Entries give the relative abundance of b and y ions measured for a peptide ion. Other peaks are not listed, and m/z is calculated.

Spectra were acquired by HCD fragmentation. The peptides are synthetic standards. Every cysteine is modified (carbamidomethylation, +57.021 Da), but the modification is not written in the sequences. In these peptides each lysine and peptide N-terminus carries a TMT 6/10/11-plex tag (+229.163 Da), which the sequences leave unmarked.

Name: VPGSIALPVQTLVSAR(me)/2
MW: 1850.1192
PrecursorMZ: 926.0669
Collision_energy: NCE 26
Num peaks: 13
189.13 3 y1
329.24 100 b1
570.34 2 b4
660.40 1 y6
683.43 5 b5
754.47 5 b6
761.95 16 y15++
867.55 12 b7
984.58 15 y9
1097.67 2 y10
1168.70 5 y11
1281.79 2 y12
1522.90 33 y15

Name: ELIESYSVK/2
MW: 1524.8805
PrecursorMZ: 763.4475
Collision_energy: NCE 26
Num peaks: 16
359.21 57 b1
376.28 90 y1
472.30 66 b2
475.34 14 y2
562.38 50 y3
585.38 94 b3
714.42 79 b4
725.44 21 y4
801.46 16 b5
812.47 77 y5
941.51 100 y6
964.52 19 b6
1051.55 32 b7
1054.60 51 y7
1150.62 16 b8
1167.68 41 y8

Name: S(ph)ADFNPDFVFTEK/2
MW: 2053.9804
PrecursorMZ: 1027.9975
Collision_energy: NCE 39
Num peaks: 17
376.28 100 y1
397.17 26 b1
468.21 3 b2
505.32 42 y2
583.23 24 b3
606.37 54 y3
730.30 5 b4
753.43 62 y4
844.34 14 b5
852.50 18 y5
999.57 29 y6
1056.42 4 b7
1114.60 4 y7
1203.49 1 b8
1211.65 33 y8
1325.69 4 y9
1472.76 5 y10

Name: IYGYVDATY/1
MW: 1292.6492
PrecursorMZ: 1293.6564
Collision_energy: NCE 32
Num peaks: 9
283.13 2 y2
343.25 54 b1
506.32 35 b2
563.34 53 b3
726.40 71 b4
825.47 28 b5
940.50 100 b6
1011.53 24 b7
1112.58 11 b8

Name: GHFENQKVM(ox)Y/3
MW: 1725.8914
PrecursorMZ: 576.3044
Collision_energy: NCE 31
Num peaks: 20
182.08 5 y1
212.63 7 b2++
286.16 15 b3++
287.19 5 b1
329.12 28 y2
350.68 38 b4++
407.71 33 b5++
424.25 79 b2
428.18 6 y3
471.74 29 b6++
571.32 23 b3
650.36 100 b7++
699.90 56 b8++
773.42 4 b9++
785.44 17 y4
814.40 17 b5
913.50 6 y5
942.46 6 b6
1027.54 9 y6
1156.59 2 y7

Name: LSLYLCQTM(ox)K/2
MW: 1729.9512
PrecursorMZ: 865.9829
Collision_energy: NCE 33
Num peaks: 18
343.25 100 b1
376.28 50 y1
430.29 72 b2
523.31 14 y2
543.37 80 b3
624.36 18 y3
706.43 90 b4
752.42 11 y4
819.52 71 b5
912.45 27 y5
979.55 24 b6
1025.53 18 y6
1107.61 19 b7
1188.60 18 y7
1208.65 16 b8
1301.68 5 y8
1355.69 3 b9
1388.71 14 y9

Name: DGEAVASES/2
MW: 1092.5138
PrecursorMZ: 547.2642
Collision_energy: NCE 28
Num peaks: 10
106.05 3 y1
235.09 9 y2
322.12 9 y3
393.16 6 y4
531.26 7 b3
602.30 77 b4
701.37 100 b5
772.40 78 b6
859.44 34 b7
988.48 5 b8

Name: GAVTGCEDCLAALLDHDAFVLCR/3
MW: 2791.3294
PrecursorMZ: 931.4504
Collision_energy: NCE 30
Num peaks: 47
175.12 11 y1
287.19 3 b1
335.15 9 y2
358.23 10 b2
448.23 17 y3
457.30 43 b3
509.25 31 y8++
547.30 14 y4
558.34 29 b4
566.76 16 y9++
615.37 14 b5
623.31 21 y10++
679.85 21 y11++
694.37 14 y5
715.37 24 y12++
750.89 14 y13++
765.41 53 y6
775.40 30 b6
807.43 5 y14++
880.43 44 y7
887.44 11 y15++
904.44 20 b7
956.96 7 b16++
1009.48 3 y17++
1014.47 28 b17++
1017.49 65 y8
1019.47 53 b8
1049.99 12 b18++
1089.49 12 y18++
1118.00 6 y19++
1123.52 19 b19++
1132.52 100 y9
1168.53 4 y20++
1173.06 19 b20++
1179.50 54 b9
1229.60 9 b21++
1245.60 82 y10
1292.58 20 b10
1358.69 49 y11
1363.62 24 b11
1429.73 49 y12
1434.66 28 b12
1500.76 31 y13
1547.74 14 b13
1613.85 4 y14
1660.82 6 b14
1775.85 10 b15